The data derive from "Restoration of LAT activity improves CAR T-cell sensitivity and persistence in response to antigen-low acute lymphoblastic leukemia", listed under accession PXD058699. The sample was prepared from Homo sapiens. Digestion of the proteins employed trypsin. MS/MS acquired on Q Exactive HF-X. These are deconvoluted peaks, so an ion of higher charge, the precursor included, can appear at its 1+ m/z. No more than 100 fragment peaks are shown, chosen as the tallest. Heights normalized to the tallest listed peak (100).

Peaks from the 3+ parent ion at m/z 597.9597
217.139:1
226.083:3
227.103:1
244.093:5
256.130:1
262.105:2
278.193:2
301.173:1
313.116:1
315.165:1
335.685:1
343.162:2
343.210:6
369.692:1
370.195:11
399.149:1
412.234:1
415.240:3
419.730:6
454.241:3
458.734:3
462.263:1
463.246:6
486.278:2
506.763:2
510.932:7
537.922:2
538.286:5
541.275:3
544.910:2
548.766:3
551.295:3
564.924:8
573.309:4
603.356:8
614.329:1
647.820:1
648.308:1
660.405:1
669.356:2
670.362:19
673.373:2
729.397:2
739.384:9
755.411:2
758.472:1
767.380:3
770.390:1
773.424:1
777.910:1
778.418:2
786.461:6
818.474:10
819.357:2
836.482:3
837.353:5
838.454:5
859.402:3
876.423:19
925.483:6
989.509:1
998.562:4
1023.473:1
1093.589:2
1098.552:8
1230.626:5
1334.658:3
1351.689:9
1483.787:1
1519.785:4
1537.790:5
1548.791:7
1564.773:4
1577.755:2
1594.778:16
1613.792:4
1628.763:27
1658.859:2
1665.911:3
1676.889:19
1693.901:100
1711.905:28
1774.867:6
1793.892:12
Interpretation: RENTLFDIHRS[+79.9663]PAR (0.90)
Modified residues: phosphorylation on S11 | Elemental formula: C73H119N26O25P | Mass error: -0.3 ppm | Explained intensity: 13% | Bond coverage: 4 of 13 | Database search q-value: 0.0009 | Protein's organism: Homo sapiens | Order not fixed by the main ion series: R1-L5, F6-D7, H9-S11, P12-R14
Ions assigned: 343.21: y3, 458.73: y7²⁺, 614.33: b5, 876.42: b7, 989.51: b8, 412.23: y4-H3PO4, 818.47: y7-H3PO4, 1537.79: y13-H3PO4, 859.40: b7-NH3, 1351.69: b11-H3PO4, 1519.79: b13-H3PO4